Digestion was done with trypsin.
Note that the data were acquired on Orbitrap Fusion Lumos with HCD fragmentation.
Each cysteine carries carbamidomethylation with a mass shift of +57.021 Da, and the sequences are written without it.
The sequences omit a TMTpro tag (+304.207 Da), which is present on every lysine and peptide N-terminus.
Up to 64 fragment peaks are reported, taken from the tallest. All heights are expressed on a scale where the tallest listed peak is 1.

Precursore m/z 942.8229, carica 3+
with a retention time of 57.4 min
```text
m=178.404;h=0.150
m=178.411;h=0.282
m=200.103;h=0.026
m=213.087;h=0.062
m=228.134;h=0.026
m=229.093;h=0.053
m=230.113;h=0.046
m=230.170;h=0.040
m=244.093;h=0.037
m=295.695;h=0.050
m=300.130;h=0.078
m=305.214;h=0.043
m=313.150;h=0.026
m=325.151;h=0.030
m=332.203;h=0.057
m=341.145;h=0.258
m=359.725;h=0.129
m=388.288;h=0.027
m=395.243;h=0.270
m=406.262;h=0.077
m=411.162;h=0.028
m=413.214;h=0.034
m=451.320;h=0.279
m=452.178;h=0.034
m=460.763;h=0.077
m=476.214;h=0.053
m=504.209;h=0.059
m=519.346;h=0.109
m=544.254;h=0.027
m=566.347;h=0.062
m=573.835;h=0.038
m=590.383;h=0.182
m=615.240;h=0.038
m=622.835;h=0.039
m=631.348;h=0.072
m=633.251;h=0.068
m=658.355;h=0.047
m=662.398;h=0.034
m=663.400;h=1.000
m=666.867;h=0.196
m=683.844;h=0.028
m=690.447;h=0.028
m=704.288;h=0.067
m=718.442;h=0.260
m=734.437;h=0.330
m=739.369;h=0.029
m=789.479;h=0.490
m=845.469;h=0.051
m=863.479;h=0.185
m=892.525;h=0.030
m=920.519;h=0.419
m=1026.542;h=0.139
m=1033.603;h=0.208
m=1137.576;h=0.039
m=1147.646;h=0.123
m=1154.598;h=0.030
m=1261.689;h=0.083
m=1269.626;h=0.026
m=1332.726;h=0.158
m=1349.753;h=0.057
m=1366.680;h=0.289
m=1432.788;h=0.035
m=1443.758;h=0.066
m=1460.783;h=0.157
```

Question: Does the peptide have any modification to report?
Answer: No.

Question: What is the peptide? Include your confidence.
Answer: TLAQAMLNNAQPDQYEAPDK
How sure: 0.99

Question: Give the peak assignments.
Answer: 200.10: internal-AQ | 213.09: internal-PD | 228.13: internal-LN | 229.09: internal-NN | 244.09: internal-DQ | 300.13: internal-NNA | 305.21: cleaved tag | 332.20: y3++ | 341.15: internal-QPD | 406.26: b1 | 413.21: internal-LNNA | 451.32: y1 | 504.21: internal-PDQY | 519.35: b2 | 566.35: y2 | 590.38: b3 | 633.25: internal-PDQYE | 663.40: y3 | 683.84: y9++ | 690.45: a4 | 704.29: internal-PDQYEA | 718.44: b4 | 734.44: y4 | 789.48: b5 | 845.47: y5-H2O | 863.48: y5 | 892.53: a6 | 920.52: b6 | 1026.54: y6 | 1033.60: b7 | 1137.58: y7-NH3 | 1147.65: b8 | 1154.60: y7 | 1261.69: b9 | 1269.63: y8 | 1332.73: b10 | 1366.68: y9 | 1432.79: a11 | 1443.76: b11-NH3 | 1460.78: b11

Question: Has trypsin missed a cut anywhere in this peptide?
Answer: There are none.